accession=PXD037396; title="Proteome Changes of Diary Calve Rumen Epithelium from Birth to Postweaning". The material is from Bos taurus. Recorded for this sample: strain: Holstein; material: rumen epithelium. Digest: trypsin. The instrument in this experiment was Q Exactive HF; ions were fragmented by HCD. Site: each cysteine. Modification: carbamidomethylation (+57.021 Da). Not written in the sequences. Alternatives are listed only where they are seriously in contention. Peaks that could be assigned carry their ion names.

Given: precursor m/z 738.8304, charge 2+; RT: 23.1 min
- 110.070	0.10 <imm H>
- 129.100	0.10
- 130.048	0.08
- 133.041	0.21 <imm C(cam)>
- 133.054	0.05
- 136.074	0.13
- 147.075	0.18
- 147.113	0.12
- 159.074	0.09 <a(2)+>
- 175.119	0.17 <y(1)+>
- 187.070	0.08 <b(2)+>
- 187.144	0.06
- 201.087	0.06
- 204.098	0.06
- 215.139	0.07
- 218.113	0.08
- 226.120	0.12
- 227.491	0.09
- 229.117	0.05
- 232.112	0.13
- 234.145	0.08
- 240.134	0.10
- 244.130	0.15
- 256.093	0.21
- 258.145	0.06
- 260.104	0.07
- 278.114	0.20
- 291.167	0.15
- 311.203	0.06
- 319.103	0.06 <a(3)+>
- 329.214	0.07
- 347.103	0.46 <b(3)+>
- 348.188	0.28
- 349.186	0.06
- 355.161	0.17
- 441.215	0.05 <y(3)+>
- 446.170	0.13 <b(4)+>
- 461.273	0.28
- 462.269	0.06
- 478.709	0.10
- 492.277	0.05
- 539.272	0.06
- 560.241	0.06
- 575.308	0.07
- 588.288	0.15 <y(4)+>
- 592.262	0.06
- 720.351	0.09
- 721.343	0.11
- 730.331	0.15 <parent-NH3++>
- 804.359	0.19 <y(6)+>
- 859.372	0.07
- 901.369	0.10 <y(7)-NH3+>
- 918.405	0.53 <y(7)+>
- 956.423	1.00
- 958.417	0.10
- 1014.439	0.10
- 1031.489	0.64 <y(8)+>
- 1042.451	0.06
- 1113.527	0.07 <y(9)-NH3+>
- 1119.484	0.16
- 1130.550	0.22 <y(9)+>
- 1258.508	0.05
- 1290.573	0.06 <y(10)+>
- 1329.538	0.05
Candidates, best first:
1. DACVINSEFHER - 99%
Calculated monoisotopic mass: 1475.6463 Da | Source protein: Transmembrane 9 superfamily member (TM9SF2, A0AAA9SD81) | Protein positions: 190-201 | Neutral mass: 1475.646 Da | Order not fixed by the main ion series: D1-A2, S7-E8, H10-E11